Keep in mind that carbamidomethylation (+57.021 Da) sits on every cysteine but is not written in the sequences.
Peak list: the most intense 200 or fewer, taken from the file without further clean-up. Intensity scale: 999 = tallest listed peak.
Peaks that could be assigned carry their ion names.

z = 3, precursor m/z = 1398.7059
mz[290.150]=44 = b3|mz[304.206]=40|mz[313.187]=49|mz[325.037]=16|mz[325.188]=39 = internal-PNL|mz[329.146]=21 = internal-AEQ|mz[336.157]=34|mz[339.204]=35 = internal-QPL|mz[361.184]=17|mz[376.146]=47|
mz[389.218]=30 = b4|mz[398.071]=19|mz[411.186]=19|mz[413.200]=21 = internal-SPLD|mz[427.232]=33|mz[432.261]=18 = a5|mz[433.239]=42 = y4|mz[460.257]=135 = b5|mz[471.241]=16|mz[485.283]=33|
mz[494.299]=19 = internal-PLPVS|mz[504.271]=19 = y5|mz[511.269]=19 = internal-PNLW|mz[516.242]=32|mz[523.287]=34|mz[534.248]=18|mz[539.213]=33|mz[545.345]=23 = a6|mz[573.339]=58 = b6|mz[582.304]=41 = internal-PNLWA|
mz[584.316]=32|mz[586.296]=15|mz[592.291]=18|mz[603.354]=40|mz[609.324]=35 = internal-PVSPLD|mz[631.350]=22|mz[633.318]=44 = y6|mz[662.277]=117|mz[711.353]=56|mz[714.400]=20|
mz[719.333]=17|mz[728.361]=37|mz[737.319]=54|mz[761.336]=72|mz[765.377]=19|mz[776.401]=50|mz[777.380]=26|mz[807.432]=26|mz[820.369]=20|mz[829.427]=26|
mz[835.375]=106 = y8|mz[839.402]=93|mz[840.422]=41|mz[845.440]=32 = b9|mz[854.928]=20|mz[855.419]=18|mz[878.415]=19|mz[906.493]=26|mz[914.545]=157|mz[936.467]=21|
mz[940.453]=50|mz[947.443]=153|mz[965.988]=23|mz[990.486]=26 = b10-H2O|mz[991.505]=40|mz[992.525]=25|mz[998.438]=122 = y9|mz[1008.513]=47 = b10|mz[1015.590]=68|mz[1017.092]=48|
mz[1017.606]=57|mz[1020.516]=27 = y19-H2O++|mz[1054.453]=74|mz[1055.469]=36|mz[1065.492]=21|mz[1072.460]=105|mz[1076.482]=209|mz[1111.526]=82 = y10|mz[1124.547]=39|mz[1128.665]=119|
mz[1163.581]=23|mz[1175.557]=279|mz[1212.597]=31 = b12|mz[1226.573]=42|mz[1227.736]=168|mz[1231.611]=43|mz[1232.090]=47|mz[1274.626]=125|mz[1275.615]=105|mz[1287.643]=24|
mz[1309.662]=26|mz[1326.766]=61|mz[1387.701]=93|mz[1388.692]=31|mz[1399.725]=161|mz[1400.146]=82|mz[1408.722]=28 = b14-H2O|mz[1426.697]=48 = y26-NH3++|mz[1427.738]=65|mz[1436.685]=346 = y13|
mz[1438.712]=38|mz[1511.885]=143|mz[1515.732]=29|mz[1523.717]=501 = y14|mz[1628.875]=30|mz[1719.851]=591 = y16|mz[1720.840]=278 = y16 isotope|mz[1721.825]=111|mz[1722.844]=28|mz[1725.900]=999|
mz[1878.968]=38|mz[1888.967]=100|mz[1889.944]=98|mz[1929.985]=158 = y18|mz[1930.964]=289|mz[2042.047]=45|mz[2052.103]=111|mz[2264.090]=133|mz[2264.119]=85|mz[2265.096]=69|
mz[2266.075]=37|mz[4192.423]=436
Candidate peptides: {"AAFVAIGNTYGFLTPNLWAEQPLPVSPLDIYSDEASAQK": 0.90}
Molecular formula: C194H289N45O59; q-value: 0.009; Protein: Small ribosomal subunit protein uS5 (RPS2, P25443); Residues: 213-251; Neutral mass: 4193.096 Da

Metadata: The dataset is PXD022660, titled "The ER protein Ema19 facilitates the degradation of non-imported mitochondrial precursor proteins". The study's record names Chlamydomonas reinhardtii and Saccharomyces cerevisiae. Experimental condition: material: cell lysate; medium: full medium with 2% glucose; extract: GFP-Trap co-immunoprecipitation, on-bead tryptic digest. The protease used was trypsin. Spectra from Q Exactive HF. Charge deconvolution was applied to those fragments whose charge was readable.